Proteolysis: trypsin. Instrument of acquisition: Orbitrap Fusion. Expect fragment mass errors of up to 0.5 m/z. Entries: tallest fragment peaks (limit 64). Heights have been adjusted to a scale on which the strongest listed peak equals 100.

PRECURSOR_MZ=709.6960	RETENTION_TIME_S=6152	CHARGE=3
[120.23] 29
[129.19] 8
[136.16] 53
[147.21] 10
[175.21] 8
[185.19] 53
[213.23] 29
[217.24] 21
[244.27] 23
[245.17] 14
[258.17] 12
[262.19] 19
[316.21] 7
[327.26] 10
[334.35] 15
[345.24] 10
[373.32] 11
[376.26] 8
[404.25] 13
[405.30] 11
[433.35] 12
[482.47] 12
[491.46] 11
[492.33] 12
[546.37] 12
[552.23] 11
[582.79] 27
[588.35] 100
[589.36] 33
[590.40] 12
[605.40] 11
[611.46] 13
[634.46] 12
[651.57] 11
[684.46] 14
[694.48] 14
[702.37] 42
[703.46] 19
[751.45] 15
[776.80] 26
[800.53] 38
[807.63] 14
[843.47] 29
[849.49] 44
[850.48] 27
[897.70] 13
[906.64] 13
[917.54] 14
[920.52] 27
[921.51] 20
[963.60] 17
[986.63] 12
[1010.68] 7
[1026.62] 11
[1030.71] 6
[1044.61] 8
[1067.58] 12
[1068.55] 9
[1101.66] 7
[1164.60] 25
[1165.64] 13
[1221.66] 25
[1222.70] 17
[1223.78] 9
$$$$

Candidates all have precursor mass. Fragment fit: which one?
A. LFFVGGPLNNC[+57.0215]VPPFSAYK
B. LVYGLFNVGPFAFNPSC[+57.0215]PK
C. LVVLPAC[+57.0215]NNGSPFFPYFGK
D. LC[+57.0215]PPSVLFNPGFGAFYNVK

Choice B, LVYGLFNVGPFAFNPSC[+57.0215]PK. How many b and y ions does each candidate match? 3 for A, 20 for B, 4 for C and 2 for D.

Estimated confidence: 99%
Annotation: 120.23: F immonium, 129.19: y1-H2O, 136.16: Y immonium, 147.21: y1, 185.19: a2, 213.23: b2, 244.27: y2, 376.26: b3, 404.25: y3, 433.35: b4, 482.47: b9++, 546.37: b5, 582.79: y10++, 588.35: y5, 589.36: y5 isotope, 611.46: y11++, 702.37: y6, 703.46: y6 isotope, 807.63: b7, 849.49: y7, 850.48: y7 isotope, 906.64: b8, 920.52: y8, 921.51: y8 isotope, 963.60: b9, 1067.58: y9, 1068.55: y9 isotope, 1164.60: y10, 1165.64: y10 isotope, 1221.66: y11, 1222.70: y11 isotope